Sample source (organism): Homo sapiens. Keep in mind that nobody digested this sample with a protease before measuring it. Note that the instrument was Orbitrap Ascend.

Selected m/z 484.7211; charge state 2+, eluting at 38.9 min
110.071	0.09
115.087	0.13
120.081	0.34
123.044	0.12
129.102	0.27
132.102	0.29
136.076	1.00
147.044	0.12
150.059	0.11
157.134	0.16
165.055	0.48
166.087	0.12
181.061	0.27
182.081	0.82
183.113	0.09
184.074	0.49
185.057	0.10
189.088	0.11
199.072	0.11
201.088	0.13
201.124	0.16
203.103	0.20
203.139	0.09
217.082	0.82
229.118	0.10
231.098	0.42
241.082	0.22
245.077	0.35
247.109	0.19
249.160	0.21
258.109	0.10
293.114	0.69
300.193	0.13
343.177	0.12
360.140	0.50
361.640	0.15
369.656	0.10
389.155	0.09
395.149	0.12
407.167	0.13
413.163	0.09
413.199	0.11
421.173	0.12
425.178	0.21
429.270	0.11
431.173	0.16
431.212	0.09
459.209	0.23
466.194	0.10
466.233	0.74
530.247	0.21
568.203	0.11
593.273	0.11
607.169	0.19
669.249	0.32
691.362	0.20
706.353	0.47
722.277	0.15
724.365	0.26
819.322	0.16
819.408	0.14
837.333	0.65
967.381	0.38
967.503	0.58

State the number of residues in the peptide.
9 amino acid residues.

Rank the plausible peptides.
DEEGHTPAL
Conf.: 99%

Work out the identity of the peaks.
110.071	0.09 imm H
115.087	0.13 ?
120.081	0.34 ?
123.044	0.12 ?
129.102	0.27 ?
132.102	0.29 y1
136.076	1.00 ?
147.044	0.12 ?
150.059	0.11 ?
157.134	0.16 ?
165.055	0.48 ?
166.087	0.12 ?
181.061	0.27 ?
182.081	0.82 ?
183.113	0.09 ?
184.074	0.49 ?
185.057	0.10 ?
189.088	0.11 ?
199.072	0.11 ?
201.088	0.13 ?
201.124	0.16 ?
203.103	0.20 ?
203.139	0.09 y2
217.082	0.82 a2
229.118	0.10 ?
231.098	0.42 ?
241.082	0.22 ?
245.077	0.35 b2
247.109	0.19 ?
249.160	0.21 ?
258.109	0.10 ?
293.114	0.69 ?
300.193	0.13 y3
343.177	0.12 ?
360.140	0.50 ?
361.640	0.15 ?
369.656	0.10 ?
389.155	0.09 ?
395.149	0.12 ?
407.167	0.13 ?
413.163	0.09 ?
413.199	0.11 ?
421.173	0.12 ?
425.178	0.21 int. EGHT
429.270	0.11 ?
431.173	0.16 ?
431.212	0.09 ?
459.209	0.23 ?
466.194	0.10 ?
466.233	0.74 ?
530.247	0.21 ?
568.203	0.11 b5
593.273	0.11 ?
607.169	0.19 ?
669.249	0.32 b6
691.362	0.20 ?
706.353	0.47 y7-H2O
722.277	0.15 ?
724.365	0.26 y7
819.322	0.16 b8-H2O
819.408	0.14 ?
837.333	0.65 b8
967.381	0.38 ?
967.503	0.58 ?

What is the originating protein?
Serine/threonine-protein phosphatase 6 regulatory ankyrin repeat subunit C (ANKRD52, Q8NB46), residues 991 to 999.

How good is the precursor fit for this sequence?
Using the theoretical m/z of 484.7196, one obtains an error of +3.1 ppm.

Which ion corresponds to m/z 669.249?
The signal at m/z 669.249 corresponds to b6, namely the first 6 residues (DEEGHT), charge 1+.

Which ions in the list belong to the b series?
b2, b5, b6 and b8.